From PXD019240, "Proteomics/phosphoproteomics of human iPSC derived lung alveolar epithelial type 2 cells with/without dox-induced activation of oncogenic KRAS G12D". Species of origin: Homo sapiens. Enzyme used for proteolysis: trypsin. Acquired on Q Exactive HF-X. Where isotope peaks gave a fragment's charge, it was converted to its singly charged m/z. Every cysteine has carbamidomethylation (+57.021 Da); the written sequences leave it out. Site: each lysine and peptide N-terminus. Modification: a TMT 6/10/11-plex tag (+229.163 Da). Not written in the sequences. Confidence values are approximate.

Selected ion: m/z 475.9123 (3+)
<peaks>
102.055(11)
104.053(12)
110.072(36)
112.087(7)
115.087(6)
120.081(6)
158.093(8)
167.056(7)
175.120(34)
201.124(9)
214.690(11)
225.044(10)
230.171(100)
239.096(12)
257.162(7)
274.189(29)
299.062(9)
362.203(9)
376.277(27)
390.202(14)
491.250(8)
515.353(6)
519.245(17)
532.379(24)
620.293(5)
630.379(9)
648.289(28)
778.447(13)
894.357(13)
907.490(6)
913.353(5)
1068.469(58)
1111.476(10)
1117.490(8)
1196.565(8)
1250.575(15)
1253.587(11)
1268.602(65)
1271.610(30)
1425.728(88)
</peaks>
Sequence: CEEMDRK (confidence 0.98)
PTMs: only the fixed ones
Intensity explained: 49%
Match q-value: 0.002
Observed mass: 1424.715 Da
Residues whose order the peaks leave open: M4-D5
Fragment ions: 376.277 y1; 532.379 y2; 778.447 y4; 907.490 y5; 390.202 b1; 519.245 b2; 648.289 b3; 894.357 b5; 515.353 y2-NH3; 630.379 y3-NH3; 491.250 a2; 620.293 a3; 1425.728 precursor; 102.055 imm. E; 104.053 imm. M; 112.087 imm. R-NH3; 230.171 whole tag